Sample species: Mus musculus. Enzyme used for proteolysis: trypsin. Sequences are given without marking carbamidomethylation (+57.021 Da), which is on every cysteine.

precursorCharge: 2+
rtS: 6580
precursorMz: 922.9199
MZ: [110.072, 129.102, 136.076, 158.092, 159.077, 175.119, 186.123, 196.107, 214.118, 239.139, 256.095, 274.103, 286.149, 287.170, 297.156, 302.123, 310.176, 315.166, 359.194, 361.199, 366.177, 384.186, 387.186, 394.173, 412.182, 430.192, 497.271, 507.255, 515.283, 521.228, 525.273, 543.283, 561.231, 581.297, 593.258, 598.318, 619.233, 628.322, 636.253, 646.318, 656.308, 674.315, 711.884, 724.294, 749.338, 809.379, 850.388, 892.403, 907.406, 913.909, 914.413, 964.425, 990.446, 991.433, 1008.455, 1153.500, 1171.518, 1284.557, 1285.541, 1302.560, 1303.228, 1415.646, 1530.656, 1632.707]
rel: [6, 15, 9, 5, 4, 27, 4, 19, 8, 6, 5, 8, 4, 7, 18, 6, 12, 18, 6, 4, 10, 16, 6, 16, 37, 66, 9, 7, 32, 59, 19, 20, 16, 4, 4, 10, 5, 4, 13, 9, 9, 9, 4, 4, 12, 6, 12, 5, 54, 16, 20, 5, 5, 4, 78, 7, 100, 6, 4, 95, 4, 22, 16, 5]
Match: [Formyl]-KGTDIMYTGTLDCWR (75%) or K[Formyl]GTDIMYTGTLDCWR (10%)
Localization is not certain.
Source protein: ADP/ATP translocase 2 (Slc25a5, P51881)
Position in protein: 245-259
Measured neutral mass: 1843.825 Da
Matched peaks for the leading candidate: 1171.518 -> y9 | 1302.560 -> y10 | 1008.455 -> y8 | 430.192 -> b4 | 521.228 -> y3 | 907.406 -> y7 | 412.182 -> b4-H2O | 175.119 -> y1 | 1415.646 -> y11 | 914.413 -> prec-NH3 2+ | 196.107 -> b2-H2O | 315.166 -> b3 | 297.156 -> b3-H2O | 1530.656 -> y12 | 913.909 -> prec-H2O 2+ | 129.102 -> a1 | 636.253 -> y4 | 749.338 -> y5 | 850.388 -> y6 | 656.308 -> b6-H2O | 674.315 -> b6 | 646.318 -> a6 | 136.076 -> immonium Y | 214.118 -> b2 | 274.103 -> internal GTD | 287.170 -> a3 | 1153.500 -> y9-H2O | 387.186 -> internal GTDI | 1284.557 -> y10-H2O | 158.092 -> y1-NH3 | 990.446 -> y8-H2O | 619.233 -> y4-NH3 | 1285.541 -> y10-NH3 | 361.199 -> y2 | 159.077 -> internal GT | 991.433 -> y8-NH3 | 186.123 -> a2